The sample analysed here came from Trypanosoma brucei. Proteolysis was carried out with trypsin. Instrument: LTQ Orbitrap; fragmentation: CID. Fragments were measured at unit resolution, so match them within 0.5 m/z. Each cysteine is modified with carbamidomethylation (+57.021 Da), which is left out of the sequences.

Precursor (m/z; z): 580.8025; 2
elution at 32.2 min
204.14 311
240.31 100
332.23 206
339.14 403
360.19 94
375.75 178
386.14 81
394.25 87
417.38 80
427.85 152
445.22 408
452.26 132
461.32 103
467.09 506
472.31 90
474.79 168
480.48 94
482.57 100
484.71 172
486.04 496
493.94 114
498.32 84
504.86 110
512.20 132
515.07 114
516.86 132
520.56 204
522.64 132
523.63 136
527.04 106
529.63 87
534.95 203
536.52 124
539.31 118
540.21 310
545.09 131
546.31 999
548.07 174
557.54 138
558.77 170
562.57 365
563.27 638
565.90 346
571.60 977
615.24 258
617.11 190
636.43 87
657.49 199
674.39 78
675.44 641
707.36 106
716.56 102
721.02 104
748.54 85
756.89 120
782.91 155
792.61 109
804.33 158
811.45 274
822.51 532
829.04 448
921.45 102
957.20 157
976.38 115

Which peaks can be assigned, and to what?
204.14 -> y2; 332.23 -> y3; 445.22 -> y4; 546.31 -> y5; 675.44 -> y6; 822.51 -> y7; 921.45 -> y8; 461.32 -> y8^2; 339.14 -> b3; 486.04 -> b4; 615.24 -> b5; 811.45 -> b7-H2O; 571.60 -> precursor-H2O^2

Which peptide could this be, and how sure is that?
[Gln->pyro-Glu]-QQVFETLQGK (very high)

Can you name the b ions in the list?
b3, b4 and b5.

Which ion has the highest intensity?
Ion: y5. m/z: 546.31. Corresponds to the last 5 residues (TLQGK), charge 1+.